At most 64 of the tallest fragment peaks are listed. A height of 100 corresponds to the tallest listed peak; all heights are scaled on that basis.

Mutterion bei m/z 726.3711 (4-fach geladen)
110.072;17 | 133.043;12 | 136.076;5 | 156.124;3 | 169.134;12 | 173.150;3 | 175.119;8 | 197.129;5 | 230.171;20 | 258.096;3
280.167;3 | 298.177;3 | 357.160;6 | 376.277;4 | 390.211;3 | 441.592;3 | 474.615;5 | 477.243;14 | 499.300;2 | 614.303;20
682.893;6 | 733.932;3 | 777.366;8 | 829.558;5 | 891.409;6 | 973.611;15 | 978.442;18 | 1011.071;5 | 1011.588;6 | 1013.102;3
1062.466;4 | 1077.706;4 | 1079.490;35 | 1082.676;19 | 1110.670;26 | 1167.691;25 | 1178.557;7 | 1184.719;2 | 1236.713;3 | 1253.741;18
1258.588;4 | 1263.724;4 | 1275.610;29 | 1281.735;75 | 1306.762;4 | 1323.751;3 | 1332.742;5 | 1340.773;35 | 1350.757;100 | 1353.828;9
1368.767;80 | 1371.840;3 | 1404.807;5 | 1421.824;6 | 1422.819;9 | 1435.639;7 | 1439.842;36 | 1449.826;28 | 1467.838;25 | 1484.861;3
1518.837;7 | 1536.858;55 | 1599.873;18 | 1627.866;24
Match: (+229.16)-LK(+229.16)ESGHGNSVC(+57.02)PVTSNYHSSQR
Posterior probability: 99%
Elemental formula: C116[13C]8H198N36[15N]2O40S; Calculated monoisotopic mass: 2901.4557 Da; Cleavages seen: 17 of 21; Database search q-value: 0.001; Species: Homo sapiens; Neutral mass: 2901.455 Da
Peak annotations:
m/z 1350.757: b9-H2O
m/z 1368.767: b9
m/z 1281.735: b8
m/z 1439.842: a10
m/z 1079.490: y9
m/z 1340.773: a9
m/z 1275.610: y11
m/z 1449.826: b10-H2O
m/z 1110.670: b6
m/z 1167.691: b7
m/z 1467.838: b10
m/z 1627.866: b11
m/z 230.171: intact tag
m/z 614.303: y5
m/z 1082.676: a6
m/z 978.442: y8
m/z 1599.873: a11
m/z 1253.741: a8
m/z 110.072: immonium H
m/z 973.611: b5
m/z 477.243: y4
m/z 169.134: int. PV-CO
m/z 133.043: immonium C(cam)
m/z 175.119: y1
m/z 777.366: y6
m/z 1435.639: y12
m/z 1178.557: y10
m/z 357.160: int. VC(+57.02)P
m/z 891.409: y7
m/z 197.129: int. PV
m/z 136.076: immonium Y
m/z 829.558: b3
m/z 1258.588: y11-NH3
m/z 1062.466: y9-NH3
m/z 1263.724: b8-H2O
m/z 390.211: y3
m/z 298.177: int. PVT
m/z 280.167: int. PVT-H2O

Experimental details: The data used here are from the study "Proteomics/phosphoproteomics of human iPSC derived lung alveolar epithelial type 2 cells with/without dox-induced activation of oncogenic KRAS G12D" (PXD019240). Source species: Homo sapiens. Conditions of this sample: strain: iPSC line with NKX2-1 GFP and SFTPC tdTomato reporters; material: iPSC-derived alveolar epithelial type 2 cells; genotype: doxycycline-inducible KRAS G12D in AAVS1; extract: whole proteome; tmt mix: doxycycline vs vehicle. The digesting enzyme was trypsin. For these measurements the instrument was Q Exactive HF-X. The software merged each recognised isotope cluster into one peak at charge 1.